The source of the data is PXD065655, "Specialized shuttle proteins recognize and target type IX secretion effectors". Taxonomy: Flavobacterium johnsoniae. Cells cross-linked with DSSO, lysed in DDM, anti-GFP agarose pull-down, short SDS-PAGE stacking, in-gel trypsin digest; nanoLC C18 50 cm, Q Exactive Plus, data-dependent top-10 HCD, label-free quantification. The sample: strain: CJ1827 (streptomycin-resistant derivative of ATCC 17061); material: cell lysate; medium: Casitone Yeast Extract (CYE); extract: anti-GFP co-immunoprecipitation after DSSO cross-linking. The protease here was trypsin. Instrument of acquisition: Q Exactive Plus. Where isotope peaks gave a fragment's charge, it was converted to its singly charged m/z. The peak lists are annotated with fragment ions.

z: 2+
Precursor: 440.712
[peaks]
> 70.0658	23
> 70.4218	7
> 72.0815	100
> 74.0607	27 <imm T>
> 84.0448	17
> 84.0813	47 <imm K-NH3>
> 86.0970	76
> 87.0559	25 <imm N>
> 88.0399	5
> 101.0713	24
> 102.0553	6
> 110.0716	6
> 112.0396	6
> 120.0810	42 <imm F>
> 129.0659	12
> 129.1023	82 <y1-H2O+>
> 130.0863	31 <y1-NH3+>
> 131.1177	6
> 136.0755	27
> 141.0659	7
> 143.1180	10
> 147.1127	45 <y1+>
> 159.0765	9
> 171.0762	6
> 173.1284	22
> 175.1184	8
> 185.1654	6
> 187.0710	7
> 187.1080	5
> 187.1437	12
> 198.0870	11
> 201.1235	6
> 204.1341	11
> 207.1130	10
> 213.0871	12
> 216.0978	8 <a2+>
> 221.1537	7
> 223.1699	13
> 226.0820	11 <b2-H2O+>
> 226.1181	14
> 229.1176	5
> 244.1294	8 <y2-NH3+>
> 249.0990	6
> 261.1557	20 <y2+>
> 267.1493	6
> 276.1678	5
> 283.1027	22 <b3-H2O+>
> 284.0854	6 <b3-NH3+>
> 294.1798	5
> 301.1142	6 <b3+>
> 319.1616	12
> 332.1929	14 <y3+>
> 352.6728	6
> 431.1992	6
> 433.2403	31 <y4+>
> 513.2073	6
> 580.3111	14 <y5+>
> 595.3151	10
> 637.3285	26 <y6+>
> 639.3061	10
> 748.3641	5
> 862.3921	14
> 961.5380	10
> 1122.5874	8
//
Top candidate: (+27.99)-NTGFTANK - 85%
PTMs: formylation on the N-terminus | Chemical formula: C37H57N11O14 | Intensity explained: 44% | Neutral mass: 879.409 Da